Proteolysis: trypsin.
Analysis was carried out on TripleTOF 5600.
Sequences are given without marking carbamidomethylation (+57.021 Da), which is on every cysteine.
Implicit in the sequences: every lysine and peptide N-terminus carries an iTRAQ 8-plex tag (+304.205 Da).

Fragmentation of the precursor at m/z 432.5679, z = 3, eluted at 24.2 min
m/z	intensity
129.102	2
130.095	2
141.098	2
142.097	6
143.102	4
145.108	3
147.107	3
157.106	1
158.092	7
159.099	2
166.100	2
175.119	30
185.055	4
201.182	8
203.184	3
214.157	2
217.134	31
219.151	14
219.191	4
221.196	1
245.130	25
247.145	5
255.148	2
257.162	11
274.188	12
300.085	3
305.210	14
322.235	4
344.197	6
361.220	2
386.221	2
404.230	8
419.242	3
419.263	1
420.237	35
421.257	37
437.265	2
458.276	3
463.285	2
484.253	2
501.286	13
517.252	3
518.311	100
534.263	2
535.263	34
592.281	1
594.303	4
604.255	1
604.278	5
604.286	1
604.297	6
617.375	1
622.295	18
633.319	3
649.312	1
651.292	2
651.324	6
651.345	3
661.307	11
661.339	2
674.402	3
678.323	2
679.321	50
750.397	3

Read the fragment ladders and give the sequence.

Precursor: m/z 432.5679; charge: 3+; neutral mass: 1294.682 Da.

y series, read from the C-terminus, starting from water plus a proton (19.018):
y1 175.119: +156.101 = R
y2 274.188: +99.069 = V
y3 421.257: +147.069 = F
y4 518.311: +97.054 = P
y5 617.375: +99.064 = V
y6 674.402: +57.027 = G
Difference between MH+ and the last y ion: 621.29 = an unresolved gap

b fragments, read from the N-terminus, starting with one proton (1.007):
b1 420.237: +419.230 = D with the terminal +304.21
b2 535.263: +115.026 = D
b3 622.295: +87.032 = S
b4 679.321: +57.026 = G

Spectrum assigned to DDSGVPFVR (calc. 1294.682 Da).

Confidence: 0.99
Peak identities:
- 518.311: y4
- 679.321: b4
- 421.257: y3
- 420.237: b1
- 535.263: b2
- 217.134: internal PF-CO
- 175.119: y1
- 245.130: internal PF
- 622.295: b3
- 305.210: cleaved tag
- 219.151: internal FV-CO
- 501.286: y4-NH3
- 274.188: y2
- 661.307: b4-H2O
- 257.162: y2-NH3
- 404.230: y3-NH3
- 158.092: y1-NH3
- 651.324: a4
- 344.197: internal VPF
- 247.145: internal FV
- 594.303: a3
- 674.402: y6
- 517.252: b2-H2O
- 617.375: y5
- 604.286: b3-H2O